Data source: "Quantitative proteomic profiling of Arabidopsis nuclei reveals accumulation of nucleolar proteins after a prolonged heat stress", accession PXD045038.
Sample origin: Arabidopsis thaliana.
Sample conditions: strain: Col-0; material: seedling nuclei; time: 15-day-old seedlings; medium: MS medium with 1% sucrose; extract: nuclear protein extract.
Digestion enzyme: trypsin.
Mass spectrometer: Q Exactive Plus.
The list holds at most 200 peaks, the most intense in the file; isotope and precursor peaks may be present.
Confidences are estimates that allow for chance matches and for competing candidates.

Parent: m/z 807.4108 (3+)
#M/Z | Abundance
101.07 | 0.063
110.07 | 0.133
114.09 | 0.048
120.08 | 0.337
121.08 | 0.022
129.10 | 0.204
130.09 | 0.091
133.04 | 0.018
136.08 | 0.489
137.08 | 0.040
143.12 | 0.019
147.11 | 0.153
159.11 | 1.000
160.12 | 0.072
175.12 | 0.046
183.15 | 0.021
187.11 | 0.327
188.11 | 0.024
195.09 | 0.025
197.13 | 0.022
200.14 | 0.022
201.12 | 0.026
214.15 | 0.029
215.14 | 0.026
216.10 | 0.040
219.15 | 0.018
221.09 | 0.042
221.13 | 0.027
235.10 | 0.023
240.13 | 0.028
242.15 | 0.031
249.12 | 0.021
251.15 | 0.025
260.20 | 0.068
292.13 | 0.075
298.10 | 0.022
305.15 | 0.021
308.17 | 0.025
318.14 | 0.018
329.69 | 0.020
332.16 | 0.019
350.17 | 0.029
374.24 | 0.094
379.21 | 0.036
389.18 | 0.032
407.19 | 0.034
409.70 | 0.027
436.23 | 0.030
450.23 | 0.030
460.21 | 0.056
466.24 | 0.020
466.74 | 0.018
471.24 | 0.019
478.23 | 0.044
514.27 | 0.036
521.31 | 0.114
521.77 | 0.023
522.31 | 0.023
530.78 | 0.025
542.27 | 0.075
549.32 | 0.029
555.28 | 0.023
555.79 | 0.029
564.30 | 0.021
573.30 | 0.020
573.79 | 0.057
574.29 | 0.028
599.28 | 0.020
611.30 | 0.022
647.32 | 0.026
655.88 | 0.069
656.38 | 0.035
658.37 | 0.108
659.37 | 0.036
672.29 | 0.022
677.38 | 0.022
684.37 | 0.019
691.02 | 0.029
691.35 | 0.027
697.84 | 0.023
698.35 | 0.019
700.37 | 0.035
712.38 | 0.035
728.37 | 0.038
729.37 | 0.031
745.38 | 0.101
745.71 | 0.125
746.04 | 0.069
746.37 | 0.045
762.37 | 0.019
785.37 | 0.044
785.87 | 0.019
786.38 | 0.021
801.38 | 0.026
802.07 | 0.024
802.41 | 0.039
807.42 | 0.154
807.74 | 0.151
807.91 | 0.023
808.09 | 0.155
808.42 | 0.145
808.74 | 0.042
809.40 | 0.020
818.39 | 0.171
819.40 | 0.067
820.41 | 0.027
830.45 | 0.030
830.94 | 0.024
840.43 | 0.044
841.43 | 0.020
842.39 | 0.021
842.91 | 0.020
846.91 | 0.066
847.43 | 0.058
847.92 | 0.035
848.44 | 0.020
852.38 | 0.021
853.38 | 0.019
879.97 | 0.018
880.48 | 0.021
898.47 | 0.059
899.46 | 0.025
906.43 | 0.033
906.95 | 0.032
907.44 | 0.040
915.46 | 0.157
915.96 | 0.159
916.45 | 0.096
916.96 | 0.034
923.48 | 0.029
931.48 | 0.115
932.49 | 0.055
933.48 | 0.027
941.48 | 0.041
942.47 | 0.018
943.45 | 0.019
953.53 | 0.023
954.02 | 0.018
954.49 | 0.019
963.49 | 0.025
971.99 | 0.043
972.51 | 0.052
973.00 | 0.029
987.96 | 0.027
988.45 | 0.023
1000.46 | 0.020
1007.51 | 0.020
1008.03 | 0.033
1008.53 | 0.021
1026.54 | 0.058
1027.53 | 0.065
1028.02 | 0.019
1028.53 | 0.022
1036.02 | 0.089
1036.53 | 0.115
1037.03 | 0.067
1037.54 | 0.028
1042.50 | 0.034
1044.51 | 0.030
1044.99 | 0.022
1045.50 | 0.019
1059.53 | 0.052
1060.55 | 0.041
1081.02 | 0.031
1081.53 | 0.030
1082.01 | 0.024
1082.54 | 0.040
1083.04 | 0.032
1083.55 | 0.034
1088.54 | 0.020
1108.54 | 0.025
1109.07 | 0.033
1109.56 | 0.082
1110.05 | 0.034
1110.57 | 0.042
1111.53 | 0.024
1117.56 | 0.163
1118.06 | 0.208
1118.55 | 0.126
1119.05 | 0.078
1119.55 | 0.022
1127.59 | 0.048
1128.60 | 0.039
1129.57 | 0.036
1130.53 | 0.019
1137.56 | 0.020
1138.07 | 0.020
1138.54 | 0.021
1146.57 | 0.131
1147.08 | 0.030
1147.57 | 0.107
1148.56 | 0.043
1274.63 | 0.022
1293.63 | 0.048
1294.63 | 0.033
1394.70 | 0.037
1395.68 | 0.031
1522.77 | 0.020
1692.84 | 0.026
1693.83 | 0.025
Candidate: SVYGALHGLQTFSQLC[Carbamidomethyl]HFNLK
Assignment confidence: 99%
Other possibilities: none
Mass error: -0.0 ppm; Matched intensity: 69%; Bonds covered: 18 of 20; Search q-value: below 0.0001; Stretches of unproven order: S1-V2, G8-L9
Fragment assignments: 159.11 -> a2 | 136.08 -> imm(Y) | 120.08 -> imm(F) | 187.11 -> b2 | 1118.06 -> y19 2+ M+1 | 129.10 -> y1-H2O | 818.39 -> y6 | 1117.56 -> y19 2+ | 915.96 -> y15 2+ M+1 | 915.46 -> y15 2+ | 147.11 -> y1 | 110.07 -> imm(H) | 1146.57 -> y9 | 1118.55 -> y19 2+ M+2 | 931.48 -> y7 | 1036.53 -> y18 2+ M+1 | 521.31 -> y4 | 658.37 -> y5 | 1147.57 -> y9 M+1 | 745.38 -> b14 2+ | 916.45 -> y15 2+ M+2 | 374.24 -> y3 | 130.09 -> y1-NH3 | 1036.02 -> y18 2+ | 1109.56 -> b11-H2O | 1119.05 -> y19 2+ M+3 | 292.13 -> int YGA | 160.12 -> a2 M+1 | 260.20 -> y2 | 1037.03 -> y18 2+ M+2 | 846.91 -> y14 2+ | 1027.53 -> y18-NH3 2+ | 101.07 -> imm(Q) | 898.47 -> b9 | 1026.54 -> b10 | 573.79 -> y9 2+ | 460.21 -> b5-H2O | 932.49 -> y7 M+1 | 1059.53 -> y8 | 1127.59 -> b11 | 1293.63 -> y10 | 478.23 -> b5 | 971.99 -> y16 2+ | 1148.56 -> y9 M+2 | 221.09 -> int YG | 1110.57 -> b11-H2O M+1 | 137.08 -> imm(Y) M+1 | 216.10 -> int SQ | 728.37 -> b7 | 1394.70 -> y11 | 1129.57 -> y9-NH3 | 659.37 -> y5 M+1 | 379.21 -> int GALH | 700.37 -> a7 | 407.19 -> b4 | 916.96 -> y15 2+ M+3 | 1042.50 -> y8-NH3 | 1109.07 -> y19-NH3 2+ | 1294.63 -> y10 M+1 | 906.95 -> y15-NH3 2+ | 389.18 -> b4-H2O | 1081.02 -> b19 2+ | 242.15 -> int LQ | 729.37 -> b7 M+1 | 436.23 -> int HGLQ | 450.23 -> a5 | 1081.53 -> b19 2+ M+1 | 691.02 -> y18 3+ | 214.15 -> int LQ-CO | 350.17 -> b3 | 555.79 -> b11-NH3 2+ | 574.29 -> y9 2+ M+1 | 1037.54 -> y18 2+ M+3 | 691.35 -> y18 3+ M+1 | 409.70 -> y6 2+ | 1692.84 -> y14 | 801.38 -> y6-NH3 | 647.32 -> y10 2+ | 1108.54 -> y19-H2O 2+ | 195.09 -> int HG | 963.49 -> y16-NH3 2+ | 308.17 -> int LHG | 1693.83 -> y14 M+1 | 251.15 -> int LH | 899.46 -> b9 M+1 | 188.11 -> b2 M+1 | 697.84 -> y11 2+ | 522.31 -> y4 M+1 | 521.77 -> y8-NH3 2+ | 555.28 -> b11-H2O 2+ | 121.08 -> imm(F) M+1 | 298.10 -> int C[Carbamidomethyl]H | 1274.63 -> b12 | 564.30 -> b11 2+ | 466.24 -> y7 2+ | 573.30 -> b6-H2O | 1137.56 -> b20 2+ | 1138.07 -> b20 2+ M+1 | 329.69 -> y5 2+ | 1007.51 -> y17 2+ | 332.16 -> b3-H2O | 1028.02 -> y18-NH3 2+ M+1 | 133.04 -> imm(C(cam)) | 466.74 -> y7 2+ M+1